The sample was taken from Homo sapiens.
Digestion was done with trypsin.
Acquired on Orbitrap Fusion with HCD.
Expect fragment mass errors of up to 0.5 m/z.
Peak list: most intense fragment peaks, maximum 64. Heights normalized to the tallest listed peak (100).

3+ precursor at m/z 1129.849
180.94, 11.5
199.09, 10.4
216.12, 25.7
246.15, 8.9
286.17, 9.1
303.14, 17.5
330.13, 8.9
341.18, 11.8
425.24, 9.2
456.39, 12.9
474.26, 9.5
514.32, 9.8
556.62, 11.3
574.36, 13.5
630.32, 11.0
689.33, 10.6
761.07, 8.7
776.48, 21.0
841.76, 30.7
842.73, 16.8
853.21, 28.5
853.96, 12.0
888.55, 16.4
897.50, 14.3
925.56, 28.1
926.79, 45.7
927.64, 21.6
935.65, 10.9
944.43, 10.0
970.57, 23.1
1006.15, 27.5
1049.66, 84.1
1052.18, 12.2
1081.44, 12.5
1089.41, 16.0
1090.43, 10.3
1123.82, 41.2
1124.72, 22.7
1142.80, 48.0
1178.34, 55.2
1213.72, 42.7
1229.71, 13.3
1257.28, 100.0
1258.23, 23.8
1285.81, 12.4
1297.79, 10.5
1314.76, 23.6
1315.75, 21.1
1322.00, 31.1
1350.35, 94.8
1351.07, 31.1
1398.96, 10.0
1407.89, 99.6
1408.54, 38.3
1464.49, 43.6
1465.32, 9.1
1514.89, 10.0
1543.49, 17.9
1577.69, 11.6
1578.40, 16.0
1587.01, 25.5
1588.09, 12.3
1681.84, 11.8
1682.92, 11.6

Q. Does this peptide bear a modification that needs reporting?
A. None.

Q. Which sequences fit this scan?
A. SQSGTLDGESAAWSASGEDSRGQPEGPLPSSSPR
Conf.: 0.99
Competing matches: none

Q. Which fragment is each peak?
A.
mz,ion
630.32,y6+
897.50,y9+
776.48,y15++
926.79,y18++
970.57,y19++
1006.15,y20++
1049.66,y21++
1142.80,y22++
1178.34,y23++
1213.72,y24++
1257.28,y25++
1322.00,y26++
1350.35,y27++
1407.89,y28++
1464.49,y29++
1514.89,y30++
1543.49,y31++
1587.01,y32++
216.12,b2+
303.14,b3+
574.36,b6+
689.33,b7+
341.18,y3-H2O+
199.09,b2-NH3+
286.17,b3-NH3+
944.43,b10-H2O+

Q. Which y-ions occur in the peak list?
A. y6, y9, y15, y18, y19, y20, y21, y22, y23, y24, y25, y26, y27, y28, y29, y30, y31 and y32.

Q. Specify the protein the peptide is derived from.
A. Tuberin (TSC2, P49815), residues 1418 to 1451.